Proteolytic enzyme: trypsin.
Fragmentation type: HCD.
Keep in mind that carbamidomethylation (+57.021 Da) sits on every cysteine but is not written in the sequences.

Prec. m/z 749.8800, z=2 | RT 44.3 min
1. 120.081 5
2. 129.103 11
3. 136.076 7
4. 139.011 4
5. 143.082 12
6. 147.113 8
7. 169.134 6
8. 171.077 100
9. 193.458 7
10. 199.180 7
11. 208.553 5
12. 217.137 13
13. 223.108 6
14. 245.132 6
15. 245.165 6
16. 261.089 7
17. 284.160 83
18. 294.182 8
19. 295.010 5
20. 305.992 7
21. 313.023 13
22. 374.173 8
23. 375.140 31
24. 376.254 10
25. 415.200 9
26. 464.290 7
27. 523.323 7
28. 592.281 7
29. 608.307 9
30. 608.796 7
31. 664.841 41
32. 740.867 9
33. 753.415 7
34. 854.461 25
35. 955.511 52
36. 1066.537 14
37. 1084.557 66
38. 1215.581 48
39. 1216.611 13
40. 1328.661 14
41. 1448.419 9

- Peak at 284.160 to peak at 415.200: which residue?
  A gap of 131.040 fits methionine (M), residue mass 131.040.

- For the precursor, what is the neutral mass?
  Neutral mass: 1497.745 Da; formula: (m/z − 1.00728) × 2.

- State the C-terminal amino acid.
  K, lysine.

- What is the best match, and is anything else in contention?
  - [Acetyl]-QLMETTTEFTKK: 99%

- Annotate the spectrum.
  120.08	imm. F
129.10	y1-H2O
143.08	a1
147.11	y1
171.08	b1
217.14	internal-LM-CO
245.13	internal-LM
261.09	internal-ME
284.16	b2
374.17	internal-LME
376.25	y3
415.20	b3
523.32	y4
608.31	y10++
664.84	y11++
740.87	p-H2O++
753.42	y6
854.46	y7
955.51	y8
1066.54	y9-H2O
1084.56	y9
1215.58	y10
1328.66	y11

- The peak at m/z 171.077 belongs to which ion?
  The ion b1 gives the peak at m/z 171.077; it corresponds to the first residue (Q), charge 1+.

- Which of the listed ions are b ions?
  b1, b2 and b3.

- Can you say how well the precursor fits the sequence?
  The error is +4.6 ppm relative to the theoretical m/z of 749.8765.